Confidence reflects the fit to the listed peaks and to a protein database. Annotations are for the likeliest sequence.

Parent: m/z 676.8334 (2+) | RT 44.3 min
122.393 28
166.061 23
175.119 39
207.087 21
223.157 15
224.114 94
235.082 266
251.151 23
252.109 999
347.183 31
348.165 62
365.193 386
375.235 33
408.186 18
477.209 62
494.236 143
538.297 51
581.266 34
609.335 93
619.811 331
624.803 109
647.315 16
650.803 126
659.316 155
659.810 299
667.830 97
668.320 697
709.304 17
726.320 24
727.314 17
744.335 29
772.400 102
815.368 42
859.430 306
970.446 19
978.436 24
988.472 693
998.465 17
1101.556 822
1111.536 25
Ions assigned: y1 +R at 175.12, y3 +SL at 375.24, y4 +Y at 538.30, y5 +A at 609.34, y6 +Y at 772.40, y7 +S at 859.43, y8 +E at 988.47, y9 +L at 1101.56, y10++ +H at 619.81, b2 +NH at 252.11, b3 +L at 365.19, b4 +E at 494.24, b5 +S at 581.27, b6 +Y at 744.34, b7 +A at 815.37, b7++ at 408.19, b8 +Y at 978.44, b2-NH3 at 235.08, b3-H2O at 347.18, b3-NH3 at 348.17, b4-NH3 at 477.21, b6-H2O at 726.32, a2 at 224.11, precursor-H2O++ at 667.83, precursor-NH3++ at 668.32, internal HL-CO at 223.16, internal HL at 251.15
Peptide call: NHLESYAYSLR (99%)
Modifications: none; Calculated monoisotopic mass: 1351.6521 Da; Observed mass: 1351.652 Da; Order not fixed by the main ion series: S9-L10

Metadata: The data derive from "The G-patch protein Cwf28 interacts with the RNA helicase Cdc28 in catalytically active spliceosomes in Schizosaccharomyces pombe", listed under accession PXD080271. Sample species: Schizosaccharomyces pombe. Conditions of this sample: strain: h- cwf28-TAP::KanMX4; genotype: Cwf28 C-terminally TAP-tagged; material: tandem affinity purification eluate from cells; treatment: bait: Cwf28-TAP; medium: YE + 5S, 32 °C; extract: tandem affinity purification, tryptic digest. Digest: trypsin. Acquisition: HCD on LTQ Orbitrap Elite.